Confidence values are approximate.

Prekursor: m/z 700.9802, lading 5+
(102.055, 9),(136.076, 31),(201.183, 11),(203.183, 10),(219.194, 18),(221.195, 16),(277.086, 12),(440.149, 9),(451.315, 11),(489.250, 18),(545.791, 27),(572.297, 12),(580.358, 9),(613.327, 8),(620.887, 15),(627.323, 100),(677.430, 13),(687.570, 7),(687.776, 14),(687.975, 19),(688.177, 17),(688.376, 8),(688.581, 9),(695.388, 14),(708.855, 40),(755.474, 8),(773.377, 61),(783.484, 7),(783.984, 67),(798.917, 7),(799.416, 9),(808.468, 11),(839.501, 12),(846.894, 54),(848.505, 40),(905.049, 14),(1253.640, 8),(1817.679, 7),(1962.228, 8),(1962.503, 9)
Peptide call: (+304.21)-TREGNDLYYEM(+15.99)IEGGVIK(+304.21)IDEK(+304.21)
Match confidence: 0.99
Formula: C133[13C]21H250N37[15N]3O49S
Precursor error: +0.3 ppm
Cleavages seen: 15 of 21
Observed mass: 3499.865 Da
Residues the ladder does not order: T1-D6, G15-V16
Peak labels:
b8++	627.323
y9++	783.984
b10++	773.377
b11++	846.894
b9++	708.855
y10++	848.505
imm. Y	136.076
b7++	545.791
b6++	489.250
precursor-CH4SO^5	688.177
y5++	620.887
y3	695.388
y11++	905.049
y6++	677.430
y10-H2O++	839.501
EM(+15.99) internal	277.086
y1	451.315
y4	808.468
y2	580.358
imm. E	102.055
precursor-CH4SO^5 2nd isotope	688.581
YEM(+15.99) internal	440.149
y8++	755.474
precursor-CH4SO^5 isotope	688.376
b8	1253.640

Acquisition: Species sampled: Phaeodactylum tricornutum. The sample: material: cells; fraction: fraction 3. Note that the instrument was LTQ Orbitrap Velos.